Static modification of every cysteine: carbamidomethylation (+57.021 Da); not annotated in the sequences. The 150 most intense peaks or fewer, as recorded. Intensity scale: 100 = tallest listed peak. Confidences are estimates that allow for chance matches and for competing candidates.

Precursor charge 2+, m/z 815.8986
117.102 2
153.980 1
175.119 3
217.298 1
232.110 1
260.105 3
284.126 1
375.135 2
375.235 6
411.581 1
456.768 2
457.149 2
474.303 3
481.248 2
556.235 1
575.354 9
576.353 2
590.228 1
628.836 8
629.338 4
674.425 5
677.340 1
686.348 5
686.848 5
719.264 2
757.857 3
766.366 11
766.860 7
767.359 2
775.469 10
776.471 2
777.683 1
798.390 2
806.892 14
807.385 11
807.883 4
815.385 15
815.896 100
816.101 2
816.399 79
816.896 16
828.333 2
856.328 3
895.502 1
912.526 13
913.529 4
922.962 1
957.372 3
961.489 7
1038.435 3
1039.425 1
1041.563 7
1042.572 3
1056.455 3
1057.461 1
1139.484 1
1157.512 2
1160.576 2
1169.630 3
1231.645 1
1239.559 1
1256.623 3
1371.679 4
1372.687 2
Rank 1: VCDSQEHTVTVSLR 99%
Elemental formula: C66H111N21O25S
Monoisotopic mass: 1629.7781 Da
Cleavages seen: 12 of 13
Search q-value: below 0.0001
Protein match: Growth arrest-specific protein 6 (Gas6, Q61592)
Position in protein: 565-578
Measured neutral mass: 1629.783 Da
Order not shown by the fragments: S12-L13
Assigned peaks:
  175.119 y1
  232.110 a2
  260.105 b2
  375.135 b3
  375.235 y3
  456.768 y8^2
  474.303 y4
  575.354 y5
  576.353 y5 M+1
  590.228 b5
  628.836 y11^2
  629.338 y11^2 M+1
  674.425 y6
  677.340 y12-H2O^2
  686.348 y12^2
  686.848 y12^2 M+1
  719.264 b6
  757.857 y13-NH3^2
  766.366 y13^2
  775.469 y7
  776.471 y7 M+1
  806.892 precursor-H2O^2
  815.896 precursor^2
  816.399 precursor^2 M+1
  816.896 precursor^2 M+2
  828.333 a7
  856.328 b7
  895.502 y8-NH3
  912.526 y8
  913.529 y8 M+1
  957.372 b8
  1038.435 b9-H2O
  1039.425 b9-NH3
  1041.563 y9
  1042.572 y9 M+1
  1056.455 b9
  1057.461 b9 M+1
  1139.484 b10-H2O
  1157.512 b10
  1169.630 y10
  1371.679 y12
  1372.687 y12 M+1

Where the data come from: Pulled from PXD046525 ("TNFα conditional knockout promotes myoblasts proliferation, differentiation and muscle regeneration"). The sample was taken from Mus musculus. The study asks how loss of TNFα in muscle affects myoblast differentiation and which proteins in the TNFα pathway change. Primary myoblasts from floxed control and TNFα conditional knockout mice were differentiated for 2 days, and their nuclear and cytoplasmic proteins were profiled separately. Protease for the digest: trypsin. Which instrument and fragmentation? Orbitrap Exploris 480 and HCD.